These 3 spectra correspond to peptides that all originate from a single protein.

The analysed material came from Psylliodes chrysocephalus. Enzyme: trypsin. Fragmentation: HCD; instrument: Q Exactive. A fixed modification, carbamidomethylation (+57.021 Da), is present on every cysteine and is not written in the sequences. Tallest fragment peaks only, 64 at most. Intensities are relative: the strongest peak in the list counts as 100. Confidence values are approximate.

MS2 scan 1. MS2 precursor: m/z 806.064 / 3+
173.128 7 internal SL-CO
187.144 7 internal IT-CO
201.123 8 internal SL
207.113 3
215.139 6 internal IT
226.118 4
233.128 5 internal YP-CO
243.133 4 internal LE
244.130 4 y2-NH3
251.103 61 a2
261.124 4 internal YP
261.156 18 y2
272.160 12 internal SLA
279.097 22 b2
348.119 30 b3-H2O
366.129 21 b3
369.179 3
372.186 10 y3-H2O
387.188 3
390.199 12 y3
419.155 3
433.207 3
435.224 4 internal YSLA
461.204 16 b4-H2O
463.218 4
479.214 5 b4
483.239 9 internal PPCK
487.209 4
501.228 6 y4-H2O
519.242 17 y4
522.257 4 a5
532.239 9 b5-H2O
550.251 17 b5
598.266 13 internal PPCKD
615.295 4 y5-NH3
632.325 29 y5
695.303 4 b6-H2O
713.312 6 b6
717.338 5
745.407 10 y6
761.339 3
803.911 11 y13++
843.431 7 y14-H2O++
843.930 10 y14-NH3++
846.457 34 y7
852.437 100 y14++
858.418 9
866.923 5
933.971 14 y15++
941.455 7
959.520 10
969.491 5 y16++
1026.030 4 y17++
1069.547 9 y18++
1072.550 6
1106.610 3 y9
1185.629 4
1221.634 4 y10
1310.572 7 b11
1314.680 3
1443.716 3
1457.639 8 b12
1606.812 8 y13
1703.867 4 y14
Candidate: DYSLAYPPCKDFITILEENK - very strong

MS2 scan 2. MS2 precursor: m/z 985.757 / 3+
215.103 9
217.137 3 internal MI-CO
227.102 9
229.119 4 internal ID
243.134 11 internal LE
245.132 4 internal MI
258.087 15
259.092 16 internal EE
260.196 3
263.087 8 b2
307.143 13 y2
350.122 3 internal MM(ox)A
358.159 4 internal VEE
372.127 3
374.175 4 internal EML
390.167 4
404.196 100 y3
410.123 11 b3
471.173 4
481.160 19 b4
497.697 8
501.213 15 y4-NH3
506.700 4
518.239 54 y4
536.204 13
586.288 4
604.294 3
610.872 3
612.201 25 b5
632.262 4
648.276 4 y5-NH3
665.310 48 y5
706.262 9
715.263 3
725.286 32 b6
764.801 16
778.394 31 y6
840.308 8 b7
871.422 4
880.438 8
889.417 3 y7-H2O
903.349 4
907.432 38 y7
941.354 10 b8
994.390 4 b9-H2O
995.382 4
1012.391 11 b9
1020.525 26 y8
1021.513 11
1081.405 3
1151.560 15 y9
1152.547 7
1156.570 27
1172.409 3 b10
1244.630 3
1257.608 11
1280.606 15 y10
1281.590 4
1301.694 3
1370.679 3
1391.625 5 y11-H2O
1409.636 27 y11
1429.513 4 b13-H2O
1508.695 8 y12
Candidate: MMM(ox)AMIDTACSSTVEEMLEIFNPCK - strong; alternatively M(ox)MMAMIDTACSSTVEEMLEIFNPCK - very weak
The doubt is over which residue is modified.

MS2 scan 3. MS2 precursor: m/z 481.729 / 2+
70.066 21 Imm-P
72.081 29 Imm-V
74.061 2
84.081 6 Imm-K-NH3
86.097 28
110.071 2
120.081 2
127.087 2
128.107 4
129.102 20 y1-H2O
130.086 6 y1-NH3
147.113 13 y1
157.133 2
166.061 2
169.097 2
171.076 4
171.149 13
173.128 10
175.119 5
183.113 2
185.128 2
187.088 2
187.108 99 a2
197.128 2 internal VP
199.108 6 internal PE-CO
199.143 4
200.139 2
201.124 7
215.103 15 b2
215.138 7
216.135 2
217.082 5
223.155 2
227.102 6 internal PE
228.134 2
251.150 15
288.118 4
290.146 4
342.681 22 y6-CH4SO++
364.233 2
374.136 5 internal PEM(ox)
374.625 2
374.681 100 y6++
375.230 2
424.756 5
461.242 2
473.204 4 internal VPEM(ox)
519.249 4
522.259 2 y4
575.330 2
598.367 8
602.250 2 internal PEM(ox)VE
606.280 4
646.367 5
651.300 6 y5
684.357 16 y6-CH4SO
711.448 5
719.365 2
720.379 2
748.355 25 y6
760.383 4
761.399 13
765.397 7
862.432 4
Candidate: DVPEM(ox)VEK - very strong

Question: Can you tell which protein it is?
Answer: Uncharacterized protein (PSYICH_LOCUS2493, A0A9P0CHA6).

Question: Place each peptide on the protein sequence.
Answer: DVPEMVEK (118-125), MMMAMIDTACSSTVEEMLEIFNPCK (126-150), DYSLAYPPCKDFITILEENK (154-173).

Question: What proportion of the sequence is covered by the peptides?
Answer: 23% of the protein: 53 of 227 residues.